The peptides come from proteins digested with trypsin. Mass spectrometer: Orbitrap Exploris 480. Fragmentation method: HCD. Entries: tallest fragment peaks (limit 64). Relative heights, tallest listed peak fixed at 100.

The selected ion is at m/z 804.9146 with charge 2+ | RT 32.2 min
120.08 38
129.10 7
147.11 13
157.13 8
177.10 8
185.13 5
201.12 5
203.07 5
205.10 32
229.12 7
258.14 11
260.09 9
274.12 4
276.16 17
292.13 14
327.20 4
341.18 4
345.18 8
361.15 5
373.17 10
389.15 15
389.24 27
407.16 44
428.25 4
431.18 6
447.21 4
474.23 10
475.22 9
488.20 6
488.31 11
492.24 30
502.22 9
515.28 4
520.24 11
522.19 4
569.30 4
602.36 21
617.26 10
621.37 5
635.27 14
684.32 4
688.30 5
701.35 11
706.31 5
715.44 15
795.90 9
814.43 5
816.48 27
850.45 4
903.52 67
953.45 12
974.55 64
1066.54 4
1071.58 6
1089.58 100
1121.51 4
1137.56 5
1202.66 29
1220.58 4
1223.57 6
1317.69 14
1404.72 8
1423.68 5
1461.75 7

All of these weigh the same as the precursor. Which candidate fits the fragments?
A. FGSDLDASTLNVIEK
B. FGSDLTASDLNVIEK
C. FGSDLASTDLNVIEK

A, namely FGSDLDASTLNVIEK. For the b and y ions, the match counts are 22 for A, 17 for B and 17 for C.

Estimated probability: 99%
Identified fragments:
147.11,y1 +K
276.16,y2 +E
389.24,y3 +I
488.31,y4 +V
602.36,y5 +N
715.44,y6 +L
816.48,y7 +T
903.52,y8 +S
974.55,y9 +A
1089.58,y10 +D
1202.66,y11 +L
1317.69,y12 +D
1404.72,y13 +S
1461.75,y14 +G
205.10,b2 +FG
292.13,b3 +S
407.16,b4 +D
520.24,b5 +L
635.27,b6 +D
706.31,b7 +A
1121.51,b11
1220.58,b12 +V
129.10,y1-H2O
258.14,y2-H2O
1071.58,y10-H2O
274.12,b3-H2O
389.15,b4-H2O
502.22,b5-H2O
617.26,b6-H2O
688.30,b7-H2O
177.10,a2
492.24,a5
795.90,p-H2O++
201.12,internal-DL-CO
203.07,internal-SD
229.12,internal-DL
260.09,internal-GSD
327.20,internal-LNV
373.17,internal-GSDL
428.25,internal-TLNV
431.18,internal-SDLD
120.08,Imm-F